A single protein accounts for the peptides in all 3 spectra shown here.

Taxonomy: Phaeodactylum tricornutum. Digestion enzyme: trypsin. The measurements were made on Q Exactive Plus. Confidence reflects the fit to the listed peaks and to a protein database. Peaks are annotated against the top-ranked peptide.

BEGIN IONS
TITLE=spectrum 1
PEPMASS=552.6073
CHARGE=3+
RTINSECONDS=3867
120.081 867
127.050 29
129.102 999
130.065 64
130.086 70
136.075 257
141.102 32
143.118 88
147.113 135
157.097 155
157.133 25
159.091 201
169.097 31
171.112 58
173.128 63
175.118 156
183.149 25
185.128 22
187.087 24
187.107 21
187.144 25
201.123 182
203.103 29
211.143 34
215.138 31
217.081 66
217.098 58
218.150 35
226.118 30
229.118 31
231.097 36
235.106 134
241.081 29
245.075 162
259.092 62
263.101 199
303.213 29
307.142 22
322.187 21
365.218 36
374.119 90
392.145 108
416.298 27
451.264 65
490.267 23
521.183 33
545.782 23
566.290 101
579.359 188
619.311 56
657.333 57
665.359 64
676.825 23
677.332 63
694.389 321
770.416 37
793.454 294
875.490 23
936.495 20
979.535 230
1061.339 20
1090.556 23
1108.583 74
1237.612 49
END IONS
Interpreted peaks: imm(F) 120.081, a2 129.102, y1-17 130.086, imm(Y) 136.075, y1 147.113, b2 157.097, imm(W) 159.091, int DE-28 217.081, int EE-28 231.097, int FD-28 235.106, int EE-18 241.081, int DE 245.075, int EE 259.092, int FD 263.101, y2 303.213, int DEE 374.119, int FDE 392.145, y3 416.298, y7^2 490.267, int FDEE 521.183, y8-18^2 545.782, y4 579.359, y9^2 619.311, y10^2 676.825, y5 694.389, y6 793.454, y7 979.535, y8-18 1090.556, y8 1108.583, y9 1237.612
Candidates:
1. GVFDEEWVDYLRK: secure

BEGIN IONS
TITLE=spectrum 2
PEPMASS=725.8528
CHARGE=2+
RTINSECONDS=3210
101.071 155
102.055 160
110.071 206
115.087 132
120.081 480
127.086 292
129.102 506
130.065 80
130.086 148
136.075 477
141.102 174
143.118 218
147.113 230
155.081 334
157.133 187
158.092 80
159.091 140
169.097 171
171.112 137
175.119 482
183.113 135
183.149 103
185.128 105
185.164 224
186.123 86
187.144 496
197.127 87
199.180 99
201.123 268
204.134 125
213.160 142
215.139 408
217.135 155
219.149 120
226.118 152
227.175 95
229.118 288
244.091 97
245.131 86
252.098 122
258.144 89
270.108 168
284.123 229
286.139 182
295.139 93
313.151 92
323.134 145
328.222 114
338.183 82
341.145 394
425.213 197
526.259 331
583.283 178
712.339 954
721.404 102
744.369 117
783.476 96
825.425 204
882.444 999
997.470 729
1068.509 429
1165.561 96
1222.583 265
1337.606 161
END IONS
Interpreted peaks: int GP-28 127.086, imm(Y) 136.075, int PA-28 141.102, int GI-28 143.118, int GP 155.081, y1-17 158.092, imm(W) 159.091, int PA 169.097, int GI 171.112, y1 175.119, a2 201.123, int GPA 226.118, b2 229.118, int ADG 244.091, a3 258.144, int DGP 270.108, int PAD 284.123, b3 286.139, y2 338.183, int DGPA 341.145, y3 425.213, y4 526.259, y10^2 583.283, y5 712.339, y6 825.425, y7 882.444, y8 997.470, y9 1068.509, y10 1165.561, y11 1222.583, y12 1337.606
Candidates:
1. IDGPADGIWTSYR: secure

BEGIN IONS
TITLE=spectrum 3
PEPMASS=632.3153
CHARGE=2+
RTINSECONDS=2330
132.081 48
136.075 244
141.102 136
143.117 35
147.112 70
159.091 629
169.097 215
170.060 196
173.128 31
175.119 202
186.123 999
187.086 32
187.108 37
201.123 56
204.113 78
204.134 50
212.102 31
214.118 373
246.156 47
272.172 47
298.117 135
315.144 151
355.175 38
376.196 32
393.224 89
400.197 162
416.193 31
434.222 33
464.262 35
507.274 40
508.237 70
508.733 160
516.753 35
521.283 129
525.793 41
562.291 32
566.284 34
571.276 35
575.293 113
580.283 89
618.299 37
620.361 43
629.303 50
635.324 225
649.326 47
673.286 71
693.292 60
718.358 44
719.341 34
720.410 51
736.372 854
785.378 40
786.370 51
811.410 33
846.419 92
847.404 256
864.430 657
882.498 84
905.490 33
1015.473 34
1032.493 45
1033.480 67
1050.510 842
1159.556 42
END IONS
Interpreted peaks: imm(W) 159.091, y1 175.119, a2 186.123, b2 214.118, y2 246.156, int WQ 315.144, y3-17 376.196, y3 393.224, b3 400.197, int WQT 416.193, y4 464.262, y9-18^2 516.753, y5 521.283, y10-18^2 566.284, y10^2 575.293, y6-17 618.299, b5 629.303, y6 635.324, y7-18 718.358, y7-17 719.341, y7 736.372, y8-18 846.419, y8-17 847.404, y8 864.430, y9-18 1032.493, y9-17 1033.480, y9 1050.510
Candidates:
1. NVWQTNGAFAR: secure

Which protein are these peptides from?
Phytanoyl-CoA dioxygenase (PTTT1_LOCUS26214, A0A8J9X7G7).

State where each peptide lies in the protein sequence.
GVFDEEWVDYLRK (128-140), NVWQTNGAFAR (168-178), IDGPADGIWTSYR (300-312).

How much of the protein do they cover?
Out of 409 residues, 37; that is 9%.